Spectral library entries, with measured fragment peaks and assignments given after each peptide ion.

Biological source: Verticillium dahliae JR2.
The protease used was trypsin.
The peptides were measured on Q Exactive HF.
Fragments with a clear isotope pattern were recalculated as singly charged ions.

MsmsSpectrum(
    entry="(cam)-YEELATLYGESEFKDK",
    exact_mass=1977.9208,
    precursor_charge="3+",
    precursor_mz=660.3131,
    MZ=[136.076, 147.113, 148.076, 159.077, 171.149, 183.149, 184.170, 187.144, 193.098, 197.128, 214.120, 215.140, 221.092, 243.135, 249.124, 259.094, 262.141, 268.133, 268.166, 276.171, 277.119, 286.178, 305.085, 322.140, 326.171, 350.134, 354.165, 372.224, 379.197, 390.235, 397.208, 415.216, 434.156, 479.177, 510.289, 526.246, 537.304, 544.778, 550.215, 551.757, 592.263, 642.436, 648.338, 663.302, 666.340, 746.335, 753.378, 764.341, 793.330, 794.344, 824.427, 859.418, 864.404, 882.427, 886.411, 921.424, 939.441, 956.406, 1102.507, 1105.531, 1191.481, 1215.592, 1316.630, 1387.666],
    ab=[615, 81, 299, 22, 30, 26, 22, 94, 946, 25, 21, 91, 34, 80, 45, 25, 122, 32, 139, 94, 108, 45, 28, 334, 24, 303, 30, 28, 81, 129, 113, 31, 80, 472, 26, 22, 180, 22, 23, 91, 367, 211, 22, 224, 40, 392, 290, 121, 72, 25, 23, 39, 48, 72, 23, 46, 999, 28, 873, 23, 48, 180, 106, 81],
    assignment=["imm(Y)", "y1", "", "", "", "", "", "internal TL-28", "a1", "internal TL-18", "", "internal TL", "b1", "internal EL", "internal EF-28", "internal EE", "y2", "", "internal LAT-18", "internal FK", "internal EF", "internal LAT", "", "a2", "", "b2", "", "y3-18", "", "y3", "", "internal ELAT", "", "b3", "", "", "y4", "", "", "y9^2", "b4", "", "y5-18", "b5", "y5", "b6-18", "y6", "b6", "", "", "", "", "y7-18", "y7", "", "y8-18", "y8", "", "y9", "", "", "y10", "y11", "y12"]
)
Estimated probability: 0.90

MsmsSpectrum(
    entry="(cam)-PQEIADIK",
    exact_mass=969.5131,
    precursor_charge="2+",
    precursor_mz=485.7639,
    MZ=[70.066, 79.956, 82.066, 84.081, 86.097, 99.092, 99.841, 127.087, 129.102, 130.086, 136.076, 147.113, 153.934, 155.081, 172.108, 175.119, 195.090, 222.772, 238.118, 242.187, 254.362, 255.145, 260.197, 283.140, 288.204, 293.941, 298.187, 300.156, 318.146, 327.033, 354.166, 367.159, 375.222, 387.273, 412.182, 425.204, 429.198, 436.737, 446.262, 458.311, 476.755, 480.246, 525.266, 539.244, 557.258, 559.346, 574.284, 595.368, 649.286, 652.389, 666.310, 670.363, 688.385, 694.310, 711.328, 799.419, 816.448, 872.470, 925.498],
    ab=[305, 12, 18, 70, 163, 20, 13, 999, 205, 110, 81, 289, 14, 161, 210, 75, 15, 23, 70, 50, 13, 71, 589, 243, 22, 13, 17, 24, 16, 14, 18, 93, 23, 23, 211, 15, 53, 20, 71, 120, 16, 22, 30, 20, 18, 58, 30, 83, 21, 140, 56, 19, 92, 31, 53, 67, 83, 202, 76],
    assignment=["imm(P)", "", "", "imm(K-17)", "imm(L/I)", "", "", "a1", "y1-18", "y1-17", "", "y1", "", "b1", "", "", "", "", "", "y2-18", "", "a2", "y2", "b2", "", "", "", "internal IAD", "", "", "", "", "y3", "", "b3", "", "internal EIAD", "", "y4", "", "precursor-18^2", "", "b4", "", "", "y5", "", "", "", "", "", "", "y6", "b6-17", "b6", "y7-17", "y7", "", ""]
)
Estimated probability: 0.90

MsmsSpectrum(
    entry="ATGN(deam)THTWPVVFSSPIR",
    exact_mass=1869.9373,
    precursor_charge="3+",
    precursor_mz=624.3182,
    MZ=[129.102, 130.065, 136.076, 145.097, 155.082, 159.091, 169.134, 173.092, 175.119, 183.113, 183.148, 195.009, 197.128, 207.112, 211.144, 214.118, 219.149, 221.104, 221.128, 235.107, 239.115, 241.056, 251.102, 267.149, 312.171, 368.228, 385.255, 455.264, 472.289, 512.212, 559.320, 583.250, 666.113, 666.285, 676.170, 684.295, 688.361, 689.356, 690.377, 698.285, 706.388, 781.333, 795.361, 805.457, 838.368, 842.387, 852.368, 870.370, 895.413, 904.523, 1001.577, 1066.497, 1165.550, 1187.661, 1188.648, 1288.712, 1350.536, 1523.302],
    ab=[30, 113, 118, 121, 31, 149, 120, 47, 148, 24, 28, 22, 123, 34, 35, 81, 48, 23, 36, 24, 45, 22, 135, 34, 25, 124, 105, 30, 197, 30, 548, 21, 21, 34, 22, 44, 21, 31, 24, 30, 999, 27, 30, 655, 32, 25, 127, 132, 24, 34, 317, 213, 85, 44, 29, 29, 27, 22],
    assignment=["", "", "", "a2", "b2-18", "imm(W)", "internal PV-28", "b2", "y1", "", "internal PI-28", "", "internal PV", "internal FS-28", "internal PI", "", "", "internal TH-18", "", "internal FS", "internal TH", "", "", "", "", "y3-17", "y3", "y4-17", "y4", "", "y5", "b6", "", "b7-18", "", "b7", "", "y6-17", "", "", "y6", "", "", "y7", "", "", "b8-18", "b8", "", "y8", "y9", "b10", "", "y10", "", "y11", "", ""]
)
Estimated probability: 0.95

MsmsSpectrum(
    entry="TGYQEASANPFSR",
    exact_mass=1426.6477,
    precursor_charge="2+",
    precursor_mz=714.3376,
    MZ=[101.071, 105.066, 120.081, 129.103, 130.086, 136.076, 136.087, 147.113, 159.077, 159.091, 175.119, 181.061, 181.098, 195.077, 216.098, 222.613, 233.124, 249.163, 258.109, 260.198, 281.125, 282.107, 287.135, 292.131, 339.167, 423.263, 465.233, 485.199, 489.247, 506.270, 517.269, 538.293, 554.291, 598.278, 620.315, 625.318, 634.810, 635.305, 652.327, 663.288, 691.349, 697.350, 718.372, 724.392, 750.320, 778.384, 837.468, 849.422, 899.408, 936.400, 949.440, 978.469, 979.457, 993.416, 1005.510, 1023.535, 1033.516, 1044.454, 1062.478, 1088.519, 1089.540, 1106.512, 1140.482, 1321.668],
    ab=[209, 240, 138, 345, 314, 999, 55, 563, 139, 51, 157, 73, 71, 46, 387, 55, 68, 47, 62, 327, 55, 175, 252, 72, 56, 285, 68, 155, 47, 219, 59, 45, 50, 64, 149, 270, 64, 117, 68, 60, 137, 207, 74, 208, 440, 327, 167, 559, 364, 168, 62, 449, 64, 579, 52, 153, 66, 51, 352, 80, 574, 157, 382, 980],
    assignment=["imm(Q)", "", "imm(F)", "", "", "imm(Y)", "", "", "b2", "", "y1", "", "", "", "", "", "", "", "", "", "", "", "", "", "", "", "", "", "y4-17", "y4", "", "", "", "", "y5", "", "", "y11^2", "", "", "y6", "", "", "", "", "y7", "", "y8", "", "", "", "y9", "", "", "", "", "", "", "", "y10-18", "", "y10", "", ""]
)
Estimated probability: 0.90

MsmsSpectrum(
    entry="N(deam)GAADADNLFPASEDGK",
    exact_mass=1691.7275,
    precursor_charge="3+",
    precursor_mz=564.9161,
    MZ=[120.081, 129.102, 130.087, 136.076, 141.066, 141.102, 142.421, 145.060, 147.113, 169.098, 173.056, 173.129, 174.850, 175.119, 183.112, 186.124, 187.072, 191.092, 199.107, 200.140, 201.124, 204.135, 218.150, 230.076, 235.144, 244.093, 256.129, 297.121, 315.130, 319.160, 331.916, 332.109, 338.182, 359.914, 367.161, 372.167, 384.153, 385.171, 412.145, 430.156, 500.198, 529.221, 535.236, 547.274, 575.234, 598.213, 600.257, 606.272, 616.222, 685.315, 703.320, 703.325, 705.318, 713.240, 730.266, 746.874, 808.311, 826.325, 843.346, 850.397, 913.496, 926.460, 1340.546, 1340.857],
    ab=[823, 96, 26, 176, 19, 77, 15, 18, 71, 79, 56, 126, 16, 99, 21, 73, 24, 17, 17, 29, 94, 168, 23, 21, 34, 61, 58, 16, 26, 90, 18, 26, 24, 16, 23, 29, 23, 20, 59, 24, 241, 22, 212, 16, 28, 26, 17, 180, 85, 72, 58, 999, 20, 31, 115, 16, 18, 66, 174, 103, 25, 18, 30, 25],
    assignment=["imm(F)", "y1-18", "y1-17", "", "", "internal PA-28", "", "a2", "y1", "internal PA", "b2", "", "", "", "", "y2-18", "internal AD", "", "", "", "", "y2", "", "internal DN", "", "b3", "internal PAS", "b4-18", "b4", "y3", "", "internal SED", "", "", "", "", "", "internal PASE", "b5-18", "b5", "internal PASED", "", "y5", "", "", "b7-18", "", "y6", "b7", "y7-18", "", "y7", "", "b8-17", "b8", "", "", "b9-17", "b9", "y8", "", "", "", ""]
)
Estimated probability: 0.98